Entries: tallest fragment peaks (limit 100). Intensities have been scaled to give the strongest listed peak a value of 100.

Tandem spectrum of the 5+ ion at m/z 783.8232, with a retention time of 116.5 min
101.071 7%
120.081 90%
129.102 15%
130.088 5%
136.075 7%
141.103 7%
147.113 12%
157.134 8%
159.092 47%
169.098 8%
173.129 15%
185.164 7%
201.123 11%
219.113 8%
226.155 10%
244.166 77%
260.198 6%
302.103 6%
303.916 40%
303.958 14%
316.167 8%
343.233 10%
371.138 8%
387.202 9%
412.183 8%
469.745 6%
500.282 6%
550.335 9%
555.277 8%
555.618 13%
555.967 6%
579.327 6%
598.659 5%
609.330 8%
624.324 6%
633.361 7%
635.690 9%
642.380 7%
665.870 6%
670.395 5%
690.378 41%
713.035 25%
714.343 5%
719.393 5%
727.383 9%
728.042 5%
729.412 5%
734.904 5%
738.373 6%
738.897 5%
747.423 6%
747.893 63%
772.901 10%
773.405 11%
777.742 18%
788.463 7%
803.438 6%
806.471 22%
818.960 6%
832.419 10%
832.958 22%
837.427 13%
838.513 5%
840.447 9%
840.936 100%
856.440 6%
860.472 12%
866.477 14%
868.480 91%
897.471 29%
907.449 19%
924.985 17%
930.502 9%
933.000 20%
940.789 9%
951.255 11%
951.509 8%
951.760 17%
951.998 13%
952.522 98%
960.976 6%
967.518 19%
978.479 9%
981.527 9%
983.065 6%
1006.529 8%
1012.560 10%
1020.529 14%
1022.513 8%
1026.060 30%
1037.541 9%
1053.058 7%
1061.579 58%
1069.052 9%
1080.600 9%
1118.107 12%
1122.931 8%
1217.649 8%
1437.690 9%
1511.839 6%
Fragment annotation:
y1: 147.113
y2: 244.166
y3: 343.233
y6: 642.380
y7: 729.412
y8: 866.477
y9: 967.518
y10: 1080.600
y13++: 690.378
y14++: 747.893
y15++: 840.936
y16++: 897.471
y16+++: 598.659
y17++: 933.000
y18++: 1006.529
y20+++: 727.383
b2: 201.123
b5: 550.335
b13++: 734.904
b15++: 832.958
b16++: 868.480
b16+++: 579.327
b18++: 952.522
b19++: 1026.060
b20++: 1061.579
b21++: 1118.107
y1-H2O: 129.102
y1-NH3: 130.088
y2-H2O: 226.155
y14-H2O++: 738.897
y15-NH3++: 832.419
b6-H2O: 633.361
b20-NH3++: 1053.058
a2: 173.129
internal AP-CO: 141.103
internal AP: 169.098
internal AF: 219.113
internal PAF: 316.167
internal APAF: 387.202
imm Q: 101.071
imm F: 120.081
imm W: 159.092
First choice: ISVIHTLQTDFRGPVAPAFALWDGELLTHSGLEVPK (0.99)
Mods: none
Chemical formula: C181H280N46O51
Theoretical neutral mass: 3914.0731 Da
Intensity explained: 64%
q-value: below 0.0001
Protein: SPRY domain-containing protein 4 (Spryd4, Q91WK1)
Species: Mus musculus

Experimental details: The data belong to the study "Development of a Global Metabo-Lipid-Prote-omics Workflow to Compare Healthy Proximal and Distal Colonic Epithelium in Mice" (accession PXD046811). Species sampled: Mus musculus. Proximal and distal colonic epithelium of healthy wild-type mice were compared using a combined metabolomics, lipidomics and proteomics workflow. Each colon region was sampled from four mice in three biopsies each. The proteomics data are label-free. Recorded for this sample: genotype: wild type; health: healthy. Enzyme: trypsin. Run on Q Exactive HF-X, fragmented with HCD.